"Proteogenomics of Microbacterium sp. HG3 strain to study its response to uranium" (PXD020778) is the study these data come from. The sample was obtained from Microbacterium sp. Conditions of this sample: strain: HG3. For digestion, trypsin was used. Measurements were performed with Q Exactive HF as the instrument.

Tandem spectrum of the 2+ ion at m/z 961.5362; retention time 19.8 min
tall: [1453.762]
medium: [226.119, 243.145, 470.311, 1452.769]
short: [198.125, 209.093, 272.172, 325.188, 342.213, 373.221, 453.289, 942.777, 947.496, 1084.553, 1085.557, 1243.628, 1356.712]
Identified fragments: y2 +PR (272.172) | y3 +T (373.221) | y9 (947.496) | y10 +H (1084.553) | y14 (1452.769) | b3 +KVN (342.213) | b4 +K (470.311) | b3-NH3 (325.188) | b4-NH3 (453.289) | y10 isotope (1085.557)
Call: KVNKPLSAHFEAAGVTPR - 90%
Chemical formula: C86H140N26O24 | Theoretical neutral mass: 1921.0534 Da | Bonds covered: 6 of 17 | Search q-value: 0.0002 | Residues the ladder does not order: K1-N3, P5-A8, F10-V15, P17-R18